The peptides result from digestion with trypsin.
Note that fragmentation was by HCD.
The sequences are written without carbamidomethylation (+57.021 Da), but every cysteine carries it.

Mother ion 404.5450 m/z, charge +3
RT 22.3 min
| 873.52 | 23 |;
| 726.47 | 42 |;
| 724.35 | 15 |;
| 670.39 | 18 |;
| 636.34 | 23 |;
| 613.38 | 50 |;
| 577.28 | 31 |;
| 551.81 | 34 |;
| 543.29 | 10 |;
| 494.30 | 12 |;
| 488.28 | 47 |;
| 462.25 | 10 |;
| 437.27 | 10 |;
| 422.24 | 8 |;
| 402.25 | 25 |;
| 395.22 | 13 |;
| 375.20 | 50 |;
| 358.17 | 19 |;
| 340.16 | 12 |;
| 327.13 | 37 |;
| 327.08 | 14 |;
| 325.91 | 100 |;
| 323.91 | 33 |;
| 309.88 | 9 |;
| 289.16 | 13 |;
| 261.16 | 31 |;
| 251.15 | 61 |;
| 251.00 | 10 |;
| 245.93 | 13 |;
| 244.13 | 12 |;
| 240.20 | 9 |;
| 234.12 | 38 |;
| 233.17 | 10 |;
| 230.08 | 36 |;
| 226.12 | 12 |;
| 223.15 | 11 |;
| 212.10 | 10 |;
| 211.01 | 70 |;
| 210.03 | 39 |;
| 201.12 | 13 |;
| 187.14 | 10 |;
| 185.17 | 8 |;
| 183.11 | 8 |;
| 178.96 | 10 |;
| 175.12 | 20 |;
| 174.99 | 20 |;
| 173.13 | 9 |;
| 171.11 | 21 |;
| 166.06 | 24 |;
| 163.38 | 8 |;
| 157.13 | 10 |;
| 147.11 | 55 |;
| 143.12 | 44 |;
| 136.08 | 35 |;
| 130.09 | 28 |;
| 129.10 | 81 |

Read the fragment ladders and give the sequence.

The precursor ion at m/z 404.5450 carries charge 3+, so its neutral mass is 1210.613 Da.

y ions, from the C-terminus, starting at water plus a proton (19.018):
y1 147.11: +128.09 = K
y2 261.16: +114.05 = N
y3 375.20: +114.04 = N
y4 488.28: +113.08 = L/I
Remaining mass between the last y ion and MH+: 723.34 = an unassigned stretch

Start at 1.007 (a proton) and follow the b series from the N-terminus:
b2 251.15: +250.14 = maybe H + L/I; order not shown
b4 462.25: +211.10 = maybe N + P; order not shown
b5 577.28: +115.03 = D
b6 724.35: +147.07 = F

Sequence with mass gaps: [250.14][211.10]DFLNNK. Mass does not tell L from I, so L stands for either.

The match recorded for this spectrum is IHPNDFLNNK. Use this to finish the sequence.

The gap of 250.14 is IH, calculated 250.143.
The gap of 211.10 is PN, calculated 211.096.
The whole peptide comes to 1210.609 Da, against 1210.613 measured.

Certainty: high, 99%
Fragment assignments: 147.11 [y1 +K]; 261.16 [y2 +N]; 375.20 [y3 +N]; 488.28 [y4 +L]; 251.15 [b2 +IH]; 462.25 [b4 +PN]; 577.28 [b5 +D]; 724.35 [b6 +F]; 129.10 [y1-18]; 130.09 [y1-17]; 244.13 [y2-17]; 358.17 [y3-17]; 223.15 [a2]; 327.13 [int. PND]